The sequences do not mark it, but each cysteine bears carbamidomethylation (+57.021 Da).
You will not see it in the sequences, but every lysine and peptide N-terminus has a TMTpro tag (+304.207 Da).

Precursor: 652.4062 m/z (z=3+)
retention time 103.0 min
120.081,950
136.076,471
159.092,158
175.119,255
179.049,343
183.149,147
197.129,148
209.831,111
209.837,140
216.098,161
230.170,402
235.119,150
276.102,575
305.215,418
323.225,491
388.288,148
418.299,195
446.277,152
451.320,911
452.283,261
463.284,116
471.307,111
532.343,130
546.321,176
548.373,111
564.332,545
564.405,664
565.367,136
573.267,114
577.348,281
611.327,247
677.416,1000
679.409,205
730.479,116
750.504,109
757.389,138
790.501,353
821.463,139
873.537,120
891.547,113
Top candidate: GTTLITNLSSVLK (very high, 99%)
PTMs: only the fixed ones
Precursor mass error: +0.4 ppm
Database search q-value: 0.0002
Organism: Rattus norvegicus
Observed mass: 1954.197 Da
Peaks accounted for:
305.215	tag ion
451.320	y1
463.284	b2
546.321	b3-H2O
564.332	b3
564.405	y2
677.416	b4
750.504	y4
790.501	b5
873.537	b6-H2O
891.547	b6

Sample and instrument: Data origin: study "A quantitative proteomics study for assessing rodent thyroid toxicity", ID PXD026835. The sample analysed here came from Rattus norvegicus. Conditions of this sample: strain: Wistar (RjHan:WI), male; material: liver; fraction: 1. Proteins were subjected to digestion with trypsin. Mass spectrometer: Q Exactive HF. Fragmentation method: HCD.